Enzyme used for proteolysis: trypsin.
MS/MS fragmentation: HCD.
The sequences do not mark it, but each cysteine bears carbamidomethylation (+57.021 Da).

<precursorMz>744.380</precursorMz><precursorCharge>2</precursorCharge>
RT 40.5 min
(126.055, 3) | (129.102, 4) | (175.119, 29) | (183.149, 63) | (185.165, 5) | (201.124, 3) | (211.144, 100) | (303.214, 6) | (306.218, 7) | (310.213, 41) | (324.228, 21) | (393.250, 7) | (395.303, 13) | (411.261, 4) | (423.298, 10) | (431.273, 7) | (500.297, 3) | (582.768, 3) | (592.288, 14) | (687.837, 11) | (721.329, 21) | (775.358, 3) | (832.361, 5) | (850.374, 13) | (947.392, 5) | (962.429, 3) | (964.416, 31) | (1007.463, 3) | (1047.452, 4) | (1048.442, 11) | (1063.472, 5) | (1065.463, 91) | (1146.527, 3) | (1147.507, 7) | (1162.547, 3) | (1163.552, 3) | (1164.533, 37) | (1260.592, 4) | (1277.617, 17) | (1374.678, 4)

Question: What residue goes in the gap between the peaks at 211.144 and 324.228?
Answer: A difference of 113.084 is observed; it matches leucine or isoleucine (L/I), residue mass 113.084.

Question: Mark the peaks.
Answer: y1 175.119, y2 303.214, y4 592.288, y5 721.329, y6 850.374, y7 964.416, y8 1065.463, y9 1164.533, y9(2+) 582.768, y10 1277.617, y11 1374.678, y11(2+) 687.837, b2 211.144, b3 324.228, b4 423.298, y6-18 832.361, y7-17 947.392, y8-18 1047.452, y8-17 1048.442, y9-18 1146.527, y9-17 1147.507, y10-17 1260.592, b3-18 306.218, a2 183.149, a4 395.303, int. VT 201.124, int. PLV 310.213, int. PLVT 411.261

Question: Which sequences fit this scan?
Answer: IPLVTNEECQ[+0.9840]KR
Confidence: secure, 99%
Could also be: n/a

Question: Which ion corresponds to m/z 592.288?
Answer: m/z 592.288 is assigned as y4, that is, the last 4 residues (CQKR), charge 1+.

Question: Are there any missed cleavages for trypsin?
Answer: Total missed: 1 (after K11).

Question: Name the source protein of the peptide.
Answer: Coagulation factor XI (F11, P03951), residues 537 to 548; number of other genes with the same peptide: 1.